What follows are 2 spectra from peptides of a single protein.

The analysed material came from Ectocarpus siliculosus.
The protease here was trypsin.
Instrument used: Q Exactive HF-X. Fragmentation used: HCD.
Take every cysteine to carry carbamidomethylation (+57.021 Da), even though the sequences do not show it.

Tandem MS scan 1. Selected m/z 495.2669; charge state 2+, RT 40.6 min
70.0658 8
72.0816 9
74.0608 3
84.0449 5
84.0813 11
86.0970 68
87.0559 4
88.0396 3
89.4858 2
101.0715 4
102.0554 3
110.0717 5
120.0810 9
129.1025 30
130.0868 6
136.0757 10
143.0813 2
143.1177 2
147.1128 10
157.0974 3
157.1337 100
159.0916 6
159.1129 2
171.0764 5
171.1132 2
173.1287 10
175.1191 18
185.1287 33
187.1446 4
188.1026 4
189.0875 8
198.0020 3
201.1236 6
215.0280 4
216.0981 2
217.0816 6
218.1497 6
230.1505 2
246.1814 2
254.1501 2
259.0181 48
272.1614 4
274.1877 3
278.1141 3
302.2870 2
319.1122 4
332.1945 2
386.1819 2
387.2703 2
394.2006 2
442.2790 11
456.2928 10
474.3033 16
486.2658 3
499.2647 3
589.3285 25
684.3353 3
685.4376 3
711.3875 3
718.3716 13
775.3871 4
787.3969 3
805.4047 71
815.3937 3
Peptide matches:
#1 ALSEDSLVR, 99%
Annotation:
  157.1337 a2
  805.4047 y7
  86.0970 L/I immonium
  185.1287 b2
  589.3285 y5
  175.1191 y1
  474.3033 y4
  718.3716 y6
  456.2928 y4-18
  173.1287 internal LS-28
  72.0816 V immonium
  189.0875 internal SE-28
  217.0816 internal SE
  201.1236 internal LS
  84.0449 E-18 immonium
  272.1614 b3
  274.1877 y2
  102.0554 E immonium
  88.0396 D immonium
  787.3969 y7-18
  486.2658 precursor-18(2+)
  394.2006 y7-18(2+)
  387.2703 y3
  254.1501 b3-18

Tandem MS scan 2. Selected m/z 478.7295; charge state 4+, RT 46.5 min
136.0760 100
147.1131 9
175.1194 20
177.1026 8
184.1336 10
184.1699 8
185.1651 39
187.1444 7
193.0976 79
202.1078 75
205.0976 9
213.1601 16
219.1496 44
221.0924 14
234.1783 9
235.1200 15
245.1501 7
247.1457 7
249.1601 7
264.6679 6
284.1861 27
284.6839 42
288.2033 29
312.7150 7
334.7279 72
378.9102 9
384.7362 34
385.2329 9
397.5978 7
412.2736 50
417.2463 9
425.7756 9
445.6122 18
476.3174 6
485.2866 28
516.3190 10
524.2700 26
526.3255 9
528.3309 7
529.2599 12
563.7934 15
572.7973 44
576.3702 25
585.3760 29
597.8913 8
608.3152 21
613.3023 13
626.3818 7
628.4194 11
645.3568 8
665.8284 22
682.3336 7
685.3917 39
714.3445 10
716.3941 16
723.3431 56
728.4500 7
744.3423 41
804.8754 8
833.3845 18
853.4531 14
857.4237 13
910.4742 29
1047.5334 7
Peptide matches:
#1 VFGYDDAPHGHAEVELR, 99%
Annotation:
  136.0760 Y immonium
  723.3431 y13(2+)
  572.7973 y10(2+)
  219.1496 a2
  910.4742 y8
  288.2033 y2
  524.2700 y9(2+)
  665.8284 y12(2+)
  608.3152 y11(2+)
  175.1194 y1
  833.3845 y15(2+)
  716.3941 y6
  563.7934 y10-18(2+)
  853.4531 y7
  516.3190 y4
  417.2463 y3
  804.8754 y14(2+)
  645.3568 y5
  247.1457 b2
  1047.5334 y9

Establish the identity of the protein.
Acyl-CoA dehydrogenase (Esi_0223_0017, D7FRX3).

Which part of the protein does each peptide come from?
VFGYDDAPHGHAEVELR (218-234), ALSEDSLVR (293-301).

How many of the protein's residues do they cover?
The coverage comes to 26 of 411 residues, or 6%.